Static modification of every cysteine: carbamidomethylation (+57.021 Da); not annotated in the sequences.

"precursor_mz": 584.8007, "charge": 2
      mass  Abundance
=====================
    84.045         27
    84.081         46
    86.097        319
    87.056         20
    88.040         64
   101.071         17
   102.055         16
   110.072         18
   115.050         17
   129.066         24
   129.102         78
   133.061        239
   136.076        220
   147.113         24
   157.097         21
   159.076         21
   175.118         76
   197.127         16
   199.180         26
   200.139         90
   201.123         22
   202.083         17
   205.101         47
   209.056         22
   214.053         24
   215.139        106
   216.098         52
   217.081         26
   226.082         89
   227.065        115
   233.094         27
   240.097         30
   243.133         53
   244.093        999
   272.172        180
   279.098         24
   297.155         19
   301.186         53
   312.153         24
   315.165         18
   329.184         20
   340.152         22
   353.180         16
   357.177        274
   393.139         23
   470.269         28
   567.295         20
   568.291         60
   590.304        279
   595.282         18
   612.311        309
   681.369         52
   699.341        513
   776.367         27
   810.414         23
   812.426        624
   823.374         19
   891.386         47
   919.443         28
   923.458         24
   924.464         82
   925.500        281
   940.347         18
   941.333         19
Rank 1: DQILSPNEPR [99%]
PTMs: none; Monoisotopic mass: 1167.5884 Da; Precursor mass error: -1.3 ppm; Explained intensity: 66%; Cleavages seen: 6 of 9; Source protein: NADH dehydrogenase [ubiquinone] 1 beta subcomplex subunit 6 (NEZAVI_LOCUS3522, A0A9P0E5N8); Protein positions: 41-50; Taxon: Nezara viridula; Measured neutral mass: 1167.587 Da; Residues the ladder does not order: D1-Q2, P6-E8
Peaks accounted for: 84.045 = immonium E-H2O, 86.097 = immonium L/I, 87.056 = immonium N, 88.040 = a1, 101.071 = immonium Q, 102.055 = immonium E, 175.118 = y1, 201.123 = int LS, 216.098 = a2, 226.082 = b2-H2O, 227.065 = b2-NH3, 244.093 = b2, 272.172 = y2, 329.184 = a3, 340.152 = b3-NH3, 357.177 = b3, 595.282 = y5-NH3, 612.311 = y5, 699.341 = y6, 812.426 = y7, 925.500 = y8

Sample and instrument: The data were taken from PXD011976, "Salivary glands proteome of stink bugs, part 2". Source organism: Nezara viridula. Sample details: material: salivary glands; sex and stage: mature female; extract: soluble protein extract, trypsin digest. The peptides come from proteins digested with trypsin. Run on Q Exactive Plus.